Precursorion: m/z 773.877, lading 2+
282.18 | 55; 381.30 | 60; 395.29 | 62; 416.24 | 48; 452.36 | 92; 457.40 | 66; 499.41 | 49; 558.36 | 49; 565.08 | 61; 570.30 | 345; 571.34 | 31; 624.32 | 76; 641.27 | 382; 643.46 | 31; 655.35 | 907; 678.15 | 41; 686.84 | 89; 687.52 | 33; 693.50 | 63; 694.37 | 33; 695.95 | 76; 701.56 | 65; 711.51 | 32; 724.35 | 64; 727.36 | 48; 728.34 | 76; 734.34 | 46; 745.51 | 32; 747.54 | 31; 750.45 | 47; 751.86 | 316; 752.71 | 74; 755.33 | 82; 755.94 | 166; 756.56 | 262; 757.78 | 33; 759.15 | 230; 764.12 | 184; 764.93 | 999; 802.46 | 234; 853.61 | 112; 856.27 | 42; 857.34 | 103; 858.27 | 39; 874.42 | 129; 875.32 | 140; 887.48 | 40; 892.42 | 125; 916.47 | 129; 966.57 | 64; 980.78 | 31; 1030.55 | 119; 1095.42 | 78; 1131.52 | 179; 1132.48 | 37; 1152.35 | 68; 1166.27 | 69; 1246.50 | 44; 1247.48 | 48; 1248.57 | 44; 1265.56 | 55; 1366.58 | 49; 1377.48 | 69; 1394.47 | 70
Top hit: VGSGDTNNFPYLEK[Label:13C(6)] (0.99)
PTMs: a heavy SILAC label on K14; Bonds covered: 11 of 13; Species: Mus musculus; Order not fixed by the main ion series: S3-D5
Ions assigned:
282.18  y(2)
395.29  y(3)
558.36  y(4)
655.35  y(5)
802.46  y(6)
916.47  y(7)
1030.55  y(8)
1131.52  y(9)
695.95  y(12)++
724.35  y(13)++
416.24  b(5)
892.42  b(9)
1152.35  b(11)
1265.56  b(12)
1394.47  b(13)
686.84  y(12)-H2O++
727.36  b(8)-H2O
728.34  b(8)-NH3
874.42  b(9)-H2O
875.32  b(9)-NH3
1247.48  b(12)-H2O
1366.58  a(13)
764.93  parent-H2O++
1132.48  y(9) M+1

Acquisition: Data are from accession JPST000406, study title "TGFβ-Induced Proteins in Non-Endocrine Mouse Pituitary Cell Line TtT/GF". This one is from Mus musculus. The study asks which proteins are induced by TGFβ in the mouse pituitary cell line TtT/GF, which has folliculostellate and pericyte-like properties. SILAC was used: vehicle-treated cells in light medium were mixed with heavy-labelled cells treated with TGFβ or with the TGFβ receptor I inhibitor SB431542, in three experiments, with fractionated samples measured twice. Protease used: trypsin. Instrument: LTQ Orbitrap. Expect fragment mass errors of up to 0.5 m/z.